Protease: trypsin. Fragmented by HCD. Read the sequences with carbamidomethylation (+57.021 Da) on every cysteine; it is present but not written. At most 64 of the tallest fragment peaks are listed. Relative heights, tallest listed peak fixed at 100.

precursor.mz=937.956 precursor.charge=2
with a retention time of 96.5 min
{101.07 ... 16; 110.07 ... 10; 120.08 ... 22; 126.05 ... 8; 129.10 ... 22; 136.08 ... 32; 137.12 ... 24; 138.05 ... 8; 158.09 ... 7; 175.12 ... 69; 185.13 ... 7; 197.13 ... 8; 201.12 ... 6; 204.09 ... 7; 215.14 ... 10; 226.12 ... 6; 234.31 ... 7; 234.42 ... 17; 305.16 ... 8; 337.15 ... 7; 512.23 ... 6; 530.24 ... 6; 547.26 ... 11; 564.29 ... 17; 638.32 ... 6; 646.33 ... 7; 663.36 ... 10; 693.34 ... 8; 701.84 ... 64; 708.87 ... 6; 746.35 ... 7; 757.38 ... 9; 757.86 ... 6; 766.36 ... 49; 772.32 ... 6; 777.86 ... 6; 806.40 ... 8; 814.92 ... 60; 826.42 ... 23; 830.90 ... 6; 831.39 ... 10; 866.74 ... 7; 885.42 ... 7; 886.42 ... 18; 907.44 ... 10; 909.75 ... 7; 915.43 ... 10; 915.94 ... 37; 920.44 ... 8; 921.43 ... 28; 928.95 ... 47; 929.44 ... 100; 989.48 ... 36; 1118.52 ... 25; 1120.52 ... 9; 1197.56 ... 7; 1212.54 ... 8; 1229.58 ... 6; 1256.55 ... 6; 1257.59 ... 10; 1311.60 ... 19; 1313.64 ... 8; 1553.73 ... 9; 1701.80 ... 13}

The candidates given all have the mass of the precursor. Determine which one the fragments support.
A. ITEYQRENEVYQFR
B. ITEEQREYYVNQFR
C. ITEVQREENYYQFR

B fits best. Matched b and y ion counts: 6 for A, 14 for B and 5 for C.

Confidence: firm, 99%
What each peak is: 101.07 = Q immonium, 120.08 = F immonium, 136.08 = Y immonium, 158.09 = y1-NH3+, 175.12 = y1+, 197.13 = b2-H2O+, 215.14 = b2+, 305.16 = y2-NH3+, 547.26 = y4-NH3+, 564.29 = y4+, 646.33 = y5-NH3+, 663.36 = y5+, 693.34 = y10-NH3++, 701.84 = y10++, 757.38 = b6+, 757.86 = y11-NH3++, 766.36 = y11++, 826.42 = y6+, 886.42 = b7+, 928.95 = p-H2O++, 929.44 = p-NH3++, 989.48 = y7+, 1118.52 = y8+, 1212.54 = b9+, 1257.59 = y9-NH3+, 1311.60 = b10+, 1553.73 = b12+